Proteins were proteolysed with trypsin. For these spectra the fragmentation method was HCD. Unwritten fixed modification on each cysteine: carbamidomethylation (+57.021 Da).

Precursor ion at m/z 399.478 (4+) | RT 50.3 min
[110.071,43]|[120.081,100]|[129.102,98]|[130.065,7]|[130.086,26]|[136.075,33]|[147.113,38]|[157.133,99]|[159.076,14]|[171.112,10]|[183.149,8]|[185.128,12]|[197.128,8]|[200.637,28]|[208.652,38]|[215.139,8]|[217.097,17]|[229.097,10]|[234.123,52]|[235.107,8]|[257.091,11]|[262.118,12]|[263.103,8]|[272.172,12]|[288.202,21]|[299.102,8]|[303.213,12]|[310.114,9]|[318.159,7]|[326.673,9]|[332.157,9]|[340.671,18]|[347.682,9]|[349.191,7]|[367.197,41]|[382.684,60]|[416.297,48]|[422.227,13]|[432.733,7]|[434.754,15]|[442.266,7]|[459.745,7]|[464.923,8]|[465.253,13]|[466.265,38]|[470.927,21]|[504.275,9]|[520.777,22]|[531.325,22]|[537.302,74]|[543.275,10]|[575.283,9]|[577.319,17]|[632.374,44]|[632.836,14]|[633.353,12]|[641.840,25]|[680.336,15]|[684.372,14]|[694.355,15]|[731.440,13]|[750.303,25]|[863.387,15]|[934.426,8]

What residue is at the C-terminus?
Lysine, i.e. K.

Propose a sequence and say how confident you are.
1. AIKELGDHVTN[+0.9840]LRK - 0.99

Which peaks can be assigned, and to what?
mz,ion
147.113,y1
303.213,y2
416.297,y3
208.652,y3++
531.325,y4
632.374,y5
731.440,y6
434.754,y7++
520.777,y9++
577.319,y10++
641.840,y11++
470.927,y12+++
185.128,b2
442.266,b4
432.733,b8++
129.102,y1-H2O
130.086,y1-NH3
632.836,y11-H2O++
157.133,a2
310.114,int GDH
110.071,Imm-H

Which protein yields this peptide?
Ferritin heavy chain (FTH1, P02794), residues 145 to 158.

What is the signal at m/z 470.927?
m/z 470.927 is due to y12+++, that is, the last 12 residues (KELGDHVTNLRK), charge 3+.

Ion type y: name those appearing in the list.
y1, y2, y3, y4, y5, y6, y7, y9, y10, y11 and y12.